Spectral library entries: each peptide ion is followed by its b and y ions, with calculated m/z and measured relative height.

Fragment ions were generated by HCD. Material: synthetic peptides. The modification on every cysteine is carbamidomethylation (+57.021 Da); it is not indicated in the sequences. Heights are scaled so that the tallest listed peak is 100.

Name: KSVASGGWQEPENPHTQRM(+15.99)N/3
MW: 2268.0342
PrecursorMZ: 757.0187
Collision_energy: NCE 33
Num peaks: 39
133.06 47 y1+
216.13 28 b2+
280.10 5 y2+
315.20 23 b3+
386.24 30 b4+
387.20 17 b8++
401.68 42 y6++
436.20 17 y3+
450.21 87 y7++
451.23 17 b9++
473.27 18 b5+
507.23 23 y8++
515.75 7 b10++
530.29 10 b6+
564.26 30 y4+
571.75 5 y9++
620.28 100 y10++
628.80 13 b12++
665.30 72 y5+
684.80 40 y11++
685.82 5 b13++
748.83 8 y12++
773.39 38 b8+
802.36 27 y6+
841.87 15 y13++
870.38 7 y14++
898.89 13 y15++
899.42 88 y7+
901.45 42 b9+
942.41 23 y16++
977.93 15 y17++
1013.46 27 y8+
1027.46 7 y18++
1030.50 60 b10+
1070.98 10 y19++
1239.55 45 y10+
1256.59 8 b12+
1368.60 8 y11+
1370.63 7 b13+

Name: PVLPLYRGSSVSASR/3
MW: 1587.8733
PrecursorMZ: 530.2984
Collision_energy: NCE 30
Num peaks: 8
197.13 28 b2+
310.21 7 b3+
535.27 2 y10++
591.81 3 y11++
640.34 100 y12++
696.88 61 y13++
746.42 20 y14++
750.37 1 y8+

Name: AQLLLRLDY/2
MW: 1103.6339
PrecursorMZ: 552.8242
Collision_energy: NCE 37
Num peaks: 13
182.08 9 y1+
200.10 87 b2+
297.11 4 y2+
313.19 19 b3+
410.19 1 y3+
426.27 1 b4+
566.29 15 y4+
679.38 46 y5+
695.46 5 b6+
792.46 66 y6+
905.55 100 y7+
923.57 5 b8+
1033.60 1 y8+

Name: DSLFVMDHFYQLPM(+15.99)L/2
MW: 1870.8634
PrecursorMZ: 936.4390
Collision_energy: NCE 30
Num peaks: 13
132.10 1 y1+
203.07 1 b2+
279.14 19 y2+
316.15 6 b3+
376.19 100 y3+
463.22 5 b4+
489.27 7 y4+
562.29 5 b5+
945.41 7 b8+
1092.48 8 b9+
1255.55 7 b10+
1383.60 13 b11+
1496.69 7 b12+